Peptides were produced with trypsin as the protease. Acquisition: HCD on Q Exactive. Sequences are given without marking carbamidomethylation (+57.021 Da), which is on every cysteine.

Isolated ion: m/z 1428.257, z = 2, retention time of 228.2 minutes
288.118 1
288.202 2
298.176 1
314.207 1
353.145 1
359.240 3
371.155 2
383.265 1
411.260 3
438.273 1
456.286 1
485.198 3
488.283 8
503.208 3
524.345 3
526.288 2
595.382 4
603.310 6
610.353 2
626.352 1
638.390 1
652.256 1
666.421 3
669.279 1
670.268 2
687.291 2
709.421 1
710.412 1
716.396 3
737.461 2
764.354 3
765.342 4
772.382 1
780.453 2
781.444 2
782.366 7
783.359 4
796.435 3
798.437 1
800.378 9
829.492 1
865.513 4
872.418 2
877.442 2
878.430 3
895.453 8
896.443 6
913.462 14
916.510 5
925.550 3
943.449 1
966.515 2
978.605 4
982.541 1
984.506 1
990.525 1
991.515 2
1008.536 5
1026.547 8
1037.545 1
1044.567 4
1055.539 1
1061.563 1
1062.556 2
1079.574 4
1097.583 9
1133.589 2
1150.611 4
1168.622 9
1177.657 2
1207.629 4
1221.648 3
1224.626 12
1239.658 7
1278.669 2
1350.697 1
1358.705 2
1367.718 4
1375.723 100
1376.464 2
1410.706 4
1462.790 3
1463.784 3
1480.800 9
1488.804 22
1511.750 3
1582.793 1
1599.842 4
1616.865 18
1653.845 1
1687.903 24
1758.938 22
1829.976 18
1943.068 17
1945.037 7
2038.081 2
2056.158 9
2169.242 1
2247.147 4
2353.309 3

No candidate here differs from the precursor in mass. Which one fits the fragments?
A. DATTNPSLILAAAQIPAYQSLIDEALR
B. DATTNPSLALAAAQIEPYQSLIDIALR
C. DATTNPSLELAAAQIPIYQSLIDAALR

A
Matched b and y fragment ions: 30 for A, 11 for B and 9 for C.

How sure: 99%
Matched peaks: 1375.723: y12 | 1687.903: y15 | 1488.804: y13 | 1758.938: y16 | 1829.976: y17 | 1616.865: y14 | 1943.068: y18 | 913.462: b9 | 1097.583: b11 | 1480.800: b15 | 1168.622: b12 | 800.378: b8 | 2056.158: y19 | 1026.547: b10 | 895.453: b9-H2O | 488.283: y4 | 1239.658: b13 | 782.366: b8-H2O | 896.443: b9-NH3 | 603.310: y5 | 916.510: y8 | 1008.536: b10-H2O | 1079.574: b11-H2O | 1044.567: y9 | 1150.611: b12-H2O | 1367.718: b14 | 595.382: int PSLILA | 783.359: b8-NH3 | 1207.629: y10 | 1599.842: y14-NH3 | 485.198: b5-H2O | 716.396: y6 | 1463.784: b15-NH3 | 524.345: int PSLIL | 411.260: int PSLI | 359.240: y3 | 1221.648: b13-H2O | 2353.309: y22 | 503.208: b5 | 1462.790: b15-H2O | 1278.669: y11 | 1358.705: y12-NH3 | 288.202: y2 | 371.155: b4-H2O | 670.268: b7-NH3 | 687.291: b7 | 288.118: b3 | 1350.697: b14-NH3 | 298.176: int PSL | 314.207: int SLI | 669.279: b7-H2O | 2169.242: y20 | 772.382: a8